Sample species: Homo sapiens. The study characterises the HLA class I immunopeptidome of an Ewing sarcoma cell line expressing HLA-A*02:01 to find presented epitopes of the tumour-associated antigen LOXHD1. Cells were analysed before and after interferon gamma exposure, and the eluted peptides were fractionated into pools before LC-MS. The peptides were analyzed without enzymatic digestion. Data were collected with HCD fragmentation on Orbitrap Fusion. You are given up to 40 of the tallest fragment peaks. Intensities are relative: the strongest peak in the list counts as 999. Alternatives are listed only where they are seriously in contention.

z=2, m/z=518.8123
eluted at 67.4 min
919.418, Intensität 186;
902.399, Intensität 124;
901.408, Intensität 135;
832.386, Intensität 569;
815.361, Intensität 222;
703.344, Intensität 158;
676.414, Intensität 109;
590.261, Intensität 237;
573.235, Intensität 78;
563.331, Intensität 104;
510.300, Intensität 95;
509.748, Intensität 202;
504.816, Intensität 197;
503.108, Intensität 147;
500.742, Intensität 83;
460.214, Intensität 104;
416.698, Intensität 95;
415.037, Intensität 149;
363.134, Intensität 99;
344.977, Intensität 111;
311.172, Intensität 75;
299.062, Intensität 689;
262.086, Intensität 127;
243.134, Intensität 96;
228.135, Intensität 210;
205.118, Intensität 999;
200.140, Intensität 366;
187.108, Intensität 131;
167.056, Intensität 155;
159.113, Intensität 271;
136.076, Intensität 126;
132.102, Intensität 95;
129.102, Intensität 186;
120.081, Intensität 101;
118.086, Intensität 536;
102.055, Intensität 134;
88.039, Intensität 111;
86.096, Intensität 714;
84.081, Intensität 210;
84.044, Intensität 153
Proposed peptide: VVHNILTQL
Estimated probability: 0.90
Lower-ranked matches: nothing close
Mods: none
Formula: C47H81N13O13
Calculated mass: 1035.6077 Da
Mass error: +2.3 ppm
Explained intensity: 16%
Bonds covered: 3 of 8
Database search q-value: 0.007
Taxon: Homo sapiens
Measured neutral mass: 1035.610 Da
Order not shown by the fragments: V1-I5, T7-Q8
Labelled peaks: 86.096: immonium L/I, 84.044: immonium Q-NH3, 676.414: b6, 563.331: b5, 243.134: y2-NH3, 510.300: prec-NH3++, 132.102: y1
Apparently also in the isolation window: NLTNM[Oxidation]LESV (2+), giving 118.086: y1, 205.118: y2, 228.135: b2, 590.261: b5, 703.344: b6, 832.386: b7, 919.418: b8